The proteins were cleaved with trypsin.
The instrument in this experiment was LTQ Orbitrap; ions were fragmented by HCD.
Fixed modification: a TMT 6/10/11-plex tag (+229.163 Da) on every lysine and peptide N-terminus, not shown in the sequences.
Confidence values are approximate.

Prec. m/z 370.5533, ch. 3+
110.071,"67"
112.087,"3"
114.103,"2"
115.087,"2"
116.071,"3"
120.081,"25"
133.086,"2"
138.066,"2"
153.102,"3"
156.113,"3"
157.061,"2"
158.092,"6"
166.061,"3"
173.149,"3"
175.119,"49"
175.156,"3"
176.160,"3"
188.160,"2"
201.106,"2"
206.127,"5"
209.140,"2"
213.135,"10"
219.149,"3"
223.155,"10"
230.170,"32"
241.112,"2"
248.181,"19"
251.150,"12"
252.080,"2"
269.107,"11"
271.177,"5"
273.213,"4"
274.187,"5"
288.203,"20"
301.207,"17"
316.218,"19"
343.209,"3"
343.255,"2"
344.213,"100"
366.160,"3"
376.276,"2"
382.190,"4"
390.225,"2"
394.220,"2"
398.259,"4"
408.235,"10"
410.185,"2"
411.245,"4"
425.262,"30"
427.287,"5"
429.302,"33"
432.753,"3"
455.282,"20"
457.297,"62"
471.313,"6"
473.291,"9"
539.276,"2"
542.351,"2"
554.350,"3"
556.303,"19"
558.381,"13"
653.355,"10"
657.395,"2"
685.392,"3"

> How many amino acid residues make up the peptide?
Length: 7 residues.

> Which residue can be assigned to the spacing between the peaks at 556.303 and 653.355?
The peaks are 97.052 apart, matching proline (P) with residue mass 97.053.

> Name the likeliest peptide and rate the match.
{"NLPMHLR": 0.99}

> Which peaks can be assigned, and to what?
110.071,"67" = imm H
112.087,"3" = imm R-NH3
114.103,"2" = unknown
115.087,"2" = unknown
116.071,"3" = unknown
120.081,"25" = unknown
133.086,"2" = unknown
138.066,"2" = unknown
153.102,"3" = unknown
156.113,"3" = unknown
157.061,"2" = unknown
158.092,"6" = y1-NH3
166.061,"3" = unknown
173.149,"3" = unknown
175.119,"49" = y1
175.156,"3" = unknown
176.160,"3" = unknown
188.160,"2" = unknown
201.106,"2" = unknown
206.127,"5" = unknown
209.140,"2" = unknown
213.135,"10" = y3^2+
219.149,"3" = unknown
223.155,"10" = int. HL-CO
230.170,"32" = whole tag
241.112,"2" = int. MH-CO
248.181,"19" = unknown
251.150,"12" = int. HL
252.080,"2" = unknown
269.107,"11" = int. MH
271.177,"5" = y2-NH3
273.213,"4" = unknown
274.187,"5" = unknown
288.203,"20" = y2
301.207,"17" = unknown
316.218,"19" = a1
343.209,"3" = unknown
343.255,"2" = unknown
344.213,"100" = b1
366.160,"3" = int. PMH
376.276,"2" = unknown
382.190,"4" = int. MHL
390.225,"2" = unknown
394.220,"2" = unknown
398.259,"4" = unknown
408.235,"10" = y3-NH3
410.185,"2" = unknown
411.245,"4" = unknown
425.262,"30" = y3
427.287,"5" = unknown
429.302,"33" = a2
432.753,"3" = unknown
455.282,"20" = unknown
457.297,"62" = b2
471.313,"6" = unknown
473.291,"9" = unknown
539.276,"2" = y4-NH3
542.351,"2" = unknown
554.350,"3" = b3
556.303,"19" = y4
558.381,"13" = unknown
653.355,"10" = y5
657.395,"2" = a4
685.392,"3" = b4

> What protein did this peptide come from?
NFX1-type zinc finger-containing protein 1 (ZNFX1, Q9P2E3), residues 706 to 712.

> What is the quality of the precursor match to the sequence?
Expected m/z 370.5532; deviation +0.2 ppm.

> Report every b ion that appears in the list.
b1, b2, b3 and b4.

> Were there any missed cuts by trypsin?
Count: 0.